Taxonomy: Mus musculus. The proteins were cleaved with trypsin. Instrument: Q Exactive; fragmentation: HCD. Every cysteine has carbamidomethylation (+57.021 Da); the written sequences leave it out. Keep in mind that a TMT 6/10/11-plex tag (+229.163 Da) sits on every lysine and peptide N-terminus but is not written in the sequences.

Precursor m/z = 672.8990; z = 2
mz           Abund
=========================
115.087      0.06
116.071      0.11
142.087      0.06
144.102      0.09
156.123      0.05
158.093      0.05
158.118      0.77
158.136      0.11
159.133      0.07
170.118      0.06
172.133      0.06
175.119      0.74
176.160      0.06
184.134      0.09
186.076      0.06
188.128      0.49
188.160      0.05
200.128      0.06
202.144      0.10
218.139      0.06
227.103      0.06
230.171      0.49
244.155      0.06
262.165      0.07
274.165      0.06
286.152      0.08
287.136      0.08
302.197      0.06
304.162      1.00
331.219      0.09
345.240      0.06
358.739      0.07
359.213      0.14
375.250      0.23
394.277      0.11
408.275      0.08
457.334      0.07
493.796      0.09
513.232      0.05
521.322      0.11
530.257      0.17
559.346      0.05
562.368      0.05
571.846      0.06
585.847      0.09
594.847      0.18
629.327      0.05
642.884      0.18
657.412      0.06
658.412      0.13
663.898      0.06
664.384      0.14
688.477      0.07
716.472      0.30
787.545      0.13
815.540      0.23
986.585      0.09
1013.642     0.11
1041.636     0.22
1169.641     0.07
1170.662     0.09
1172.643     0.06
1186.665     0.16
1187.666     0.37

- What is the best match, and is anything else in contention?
  EKVPEER (high, 98%)

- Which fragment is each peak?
  y1 at 175.119 | y2 at 304.162 | y4 at 530.257 | y5 at 629.327 | y6 at 986.585 | y6++ at 493.796 | b1 at 359.213 | b2 at 716.472 | b3 at 815.540 | b5 at 1041.636 | b5++ at 521.322 | b6++ at 585.847 | y1-NH3 at 158.093 | y2-H2O at 286.152 | y2-NH3 at 287.136 | y4-NH3 at 513.232 | a1 at 331.219 | a2 at 688.477 | a3 at 787.545 | a5 at 1013.642 | parent-H2O++ at 663.898 | parent-NH3++ at 664.384 | PE internal at 227.103 | KV internal at 457.334 | intact tag at 230.171

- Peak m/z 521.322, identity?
  The peak at m/z 521.322 is b5++: the first 5 residues (EKVPE), charge 2+.

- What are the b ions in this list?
  b1, b2, b3, b5 and b6.